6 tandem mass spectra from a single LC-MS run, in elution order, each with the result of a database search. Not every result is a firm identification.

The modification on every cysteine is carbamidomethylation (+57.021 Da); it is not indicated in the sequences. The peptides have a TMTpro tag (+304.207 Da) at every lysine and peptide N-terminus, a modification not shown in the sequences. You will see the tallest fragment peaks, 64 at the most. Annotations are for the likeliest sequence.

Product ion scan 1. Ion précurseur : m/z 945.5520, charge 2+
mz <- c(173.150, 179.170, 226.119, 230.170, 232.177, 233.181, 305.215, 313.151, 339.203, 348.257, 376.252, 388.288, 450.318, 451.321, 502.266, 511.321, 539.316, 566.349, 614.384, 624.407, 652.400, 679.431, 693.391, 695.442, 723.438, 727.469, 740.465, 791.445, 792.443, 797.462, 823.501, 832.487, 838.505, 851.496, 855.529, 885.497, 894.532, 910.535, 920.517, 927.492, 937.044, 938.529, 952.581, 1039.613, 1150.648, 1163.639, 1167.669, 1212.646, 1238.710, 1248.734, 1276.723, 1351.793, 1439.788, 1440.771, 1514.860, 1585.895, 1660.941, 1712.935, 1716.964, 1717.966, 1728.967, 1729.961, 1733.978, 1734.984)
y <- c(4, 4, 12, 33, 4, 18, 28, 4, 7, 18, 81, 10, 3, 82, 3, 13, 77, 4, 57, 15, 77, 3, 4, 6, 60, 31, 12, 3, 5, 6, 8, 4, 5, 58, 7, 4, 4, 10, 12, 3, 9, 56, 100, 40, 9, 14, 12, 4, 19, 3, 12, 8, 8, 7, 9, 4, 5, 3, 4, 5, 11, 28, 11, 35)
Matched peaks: 451.32 y1 +K; 614.38 y2 +Y; 727.47 y3 +L; 855.53 y4 +Q; 952.58 y5 +P; 1039.61 y6 +S; 1167.67 y7 +Q; 1238.71 y8 +A; 1351.79 y9 +L; 1514.86 y10 +Y; 376.25 b1 +A; 539.32 b2 +Y; 652.40 b3 +L; 723.44 b4 +A; 851.50 b5 +Q; 938.53 b6 +S; 1163.64 b8 +PQ; 1276.72 b9 +L; 1439.79 b10 +Y; 838.51 y4-NH3; 1150.65 y7-NH3; 920.52 b6-H2O; 348.26 a1; 511.32 a2; 624.41 a3; 695.44 a4; 823.50 a5; 910.54 a6; 1248.73 a9; 937.04 precursor-NH3^2; 226.12 PQ internal; 313.15 QSP internal; 339.20 PQL internal; 502.27 PQLY internal; 305.22 tag ion
Sequence: AYLAQSPQLYK
ID confidence: very strong
Error: -0.7 ppm; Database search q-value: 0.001; Specificity: one end was not made by the enzyme; Residues whose order the peaks leave open: none

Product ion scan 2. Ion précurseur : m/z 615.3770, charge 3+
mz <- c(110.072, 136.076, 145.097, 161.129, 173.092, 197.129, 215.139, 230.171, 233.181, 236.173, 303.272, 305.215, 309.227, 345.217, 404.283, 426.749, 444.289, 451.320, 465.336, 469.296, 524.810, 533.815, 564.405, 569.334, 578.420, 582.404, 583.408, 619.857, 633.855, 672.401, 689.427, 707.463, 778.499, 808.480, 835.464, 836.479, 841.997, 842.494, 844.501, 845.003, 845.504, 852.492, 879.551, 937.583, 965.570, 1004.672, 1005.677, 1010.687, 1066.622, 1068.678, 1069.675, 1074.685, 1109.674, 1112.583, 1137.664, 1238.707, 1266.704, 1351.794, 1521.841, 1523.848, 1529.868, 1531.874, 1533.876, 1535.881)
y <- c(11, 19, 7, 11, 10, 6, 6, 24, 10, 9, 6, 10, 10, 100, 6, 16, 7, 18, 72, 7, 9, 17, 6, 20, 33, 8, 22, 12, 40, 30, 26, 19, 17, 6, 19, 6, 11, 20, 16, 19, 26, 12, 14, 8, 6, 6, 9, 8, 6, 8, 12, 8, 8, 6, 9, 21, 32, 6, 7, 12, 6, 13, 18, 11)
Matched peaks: no ion series assigned
Sequence: unidentified

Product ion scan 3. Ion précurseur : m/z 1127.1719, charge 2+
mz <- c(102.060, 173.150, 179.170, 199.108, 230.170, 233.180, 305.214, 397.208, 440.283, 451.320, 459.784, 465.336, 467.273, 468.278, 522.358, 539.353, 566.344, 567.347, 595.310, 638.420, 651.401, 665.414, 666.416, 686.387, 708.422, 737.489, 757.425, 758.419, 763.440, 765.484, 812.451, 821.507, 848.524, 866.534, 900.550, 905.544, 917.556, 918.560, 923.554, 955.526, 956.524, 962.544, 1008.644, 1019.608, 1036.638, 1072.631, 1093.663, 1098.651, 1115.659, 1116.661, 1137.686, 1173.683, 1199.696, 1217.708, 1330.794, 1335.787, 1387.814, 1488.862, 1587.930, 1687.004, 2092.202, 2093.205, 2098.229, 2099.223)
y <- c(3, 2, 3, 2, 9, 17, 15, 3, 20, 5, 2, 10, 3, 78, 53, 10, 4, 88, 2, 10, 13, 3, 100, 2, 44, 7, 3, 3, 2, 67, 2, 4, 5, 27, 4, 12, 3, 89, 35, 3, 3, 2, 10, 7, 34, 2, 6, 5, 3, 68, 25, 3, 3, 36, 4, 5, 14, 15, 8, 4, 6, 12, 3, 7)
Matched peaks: no ion series assigned
Sequence: unassigned

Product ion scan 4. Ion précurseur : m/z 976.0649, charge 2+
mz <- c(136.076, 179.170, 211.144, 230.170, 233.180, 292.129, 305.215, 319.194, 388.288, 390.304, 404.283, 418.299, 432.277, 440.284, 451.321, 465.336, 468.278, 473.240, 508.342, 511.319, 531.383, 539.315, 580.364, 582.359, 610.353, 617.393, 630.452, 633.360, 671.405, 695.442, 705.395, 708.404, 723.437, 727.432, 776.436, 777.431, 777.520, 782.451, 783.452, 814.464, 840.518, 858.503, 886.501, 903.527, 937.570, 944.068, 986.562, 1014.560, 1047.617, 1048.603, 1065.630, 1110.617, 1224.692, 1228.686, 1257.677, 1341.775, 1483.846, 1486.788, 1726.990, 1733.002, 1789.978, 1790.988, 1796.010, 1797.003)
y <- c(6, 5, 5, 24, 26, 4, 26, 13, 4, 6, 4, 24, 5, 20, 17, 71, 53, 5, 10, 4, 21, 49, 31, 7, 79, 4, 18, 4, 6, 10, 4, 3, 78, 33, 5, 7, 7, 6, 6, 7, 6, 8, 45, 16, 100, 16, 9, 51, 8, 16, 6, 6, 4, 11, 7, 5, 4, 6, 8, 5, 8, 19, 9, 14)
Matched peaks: no ion series assigned
Sequence: no peptide assigned

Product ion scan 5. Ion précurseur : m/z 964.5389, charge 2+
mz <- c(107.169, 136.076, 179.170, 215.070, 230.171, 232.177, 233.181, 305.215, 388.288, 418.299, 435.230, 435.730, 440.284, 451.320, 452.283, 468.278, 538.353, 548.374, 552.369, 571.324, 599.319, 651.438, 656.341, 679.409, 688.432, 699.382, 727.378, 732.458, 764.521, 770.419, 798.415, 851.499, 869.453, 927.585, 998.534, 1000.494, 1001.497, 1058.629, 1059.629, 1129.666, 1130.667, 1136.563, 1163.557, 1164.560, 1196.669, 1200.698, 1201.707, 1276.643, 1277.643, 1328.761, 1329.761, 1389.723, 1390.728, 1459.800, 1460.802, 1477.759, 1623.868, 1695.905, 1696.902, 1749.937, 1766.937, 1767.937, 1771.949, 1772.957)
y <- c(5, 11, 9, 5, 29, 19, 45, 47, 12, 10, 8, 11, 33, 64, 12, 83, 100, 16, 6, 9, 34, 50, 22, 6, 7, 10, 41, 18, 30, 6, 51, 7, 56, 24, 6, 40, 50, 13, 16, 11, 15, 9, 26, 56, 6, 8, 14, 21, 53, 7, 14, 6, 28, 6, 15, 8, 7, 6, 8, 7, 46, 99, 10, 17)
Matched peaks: 451.32 y1 +K; 538.35 y2 +S; 651.44 y3 +I; 764.52 y4 +L; 927.59 y5 +Y; 1058.63 y6 +M; 1129.67 y7 +A; 1200.70 y8 +A; 1328.76 y10 +GA; 1459.80 y11 +M; 468.28 b1 +Y; 599.32 b2 +M; 656.34 b3 +G; 727.38 b4 +A; 798.42 b5 +A; 869.45 b6 +A; 1000.49 b7 +M; 1163.56 b8 +Y; 1276.64 b9 +L; 1389.72 b10 +I; 440.28 a1; 571.32 a2; 699.38 a4; 770.42 a5; 136.08 immonium Y; 305.22 tag ion; 1001.50 b7 iso1; 1059.63 y6 iso1; 1130.67 y7 iso1; 1164.56 b8 iso1; 1201.71 y8 iso1; 1277.64 b9 iso1; 1329.76 y10 iso1; 1390.73 b10 iso1; 1460.80 y11 iso1
Sequence: YMGAAAMYLISK picked at isotope +1
ID confidence: very strong
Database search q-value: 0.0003; Residues whose order the peaks leave open: none

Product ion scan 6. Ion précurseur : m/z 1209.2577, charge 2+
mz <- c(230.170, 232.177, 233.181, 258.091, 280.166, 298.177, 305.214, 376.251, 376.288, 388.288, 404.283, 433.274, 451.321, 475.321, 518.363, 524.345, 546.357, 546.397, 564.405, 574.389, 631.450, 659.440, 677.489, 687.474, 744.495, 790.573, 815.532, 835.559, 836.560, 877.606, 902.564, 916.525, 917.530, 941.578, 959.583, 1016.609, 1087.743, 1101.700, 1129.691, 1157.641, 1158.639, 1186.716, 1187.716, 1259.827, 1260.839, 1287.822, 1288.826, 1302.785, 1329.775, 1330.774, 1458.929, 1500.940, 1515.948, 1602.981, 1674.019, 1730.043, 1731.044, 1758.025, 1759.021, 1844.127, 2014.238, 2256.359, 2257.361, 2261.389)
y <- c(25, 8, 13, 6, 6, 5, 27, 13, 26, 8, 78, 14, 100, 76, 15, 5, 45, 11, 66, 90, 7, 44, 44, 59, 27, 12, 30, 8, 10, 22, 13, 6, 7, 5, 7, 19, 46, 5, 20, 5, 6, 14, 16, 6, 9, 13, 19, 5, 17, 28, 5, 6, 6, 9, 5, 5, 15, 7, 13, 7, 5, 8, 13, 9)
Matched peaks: no ion series assigned
Sequence: unidentified

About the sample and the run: Sample source (organism): Homo sapiens. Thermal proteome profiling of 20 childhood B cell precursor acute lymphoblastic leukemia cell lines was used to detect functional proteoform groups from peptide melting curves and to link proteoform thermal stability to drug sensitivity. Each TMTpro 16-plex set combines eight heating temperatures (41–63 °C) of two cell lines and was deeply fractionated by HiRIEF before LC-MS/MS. Recorded for this sample: material: cells; health: childhood B cell precursor acute lymphoblastic leukemia; extract: soluble protein after heat treatment; fraction: 56. Protease used: trypsin. These are HCD spectra acquired on Q Exactive HF.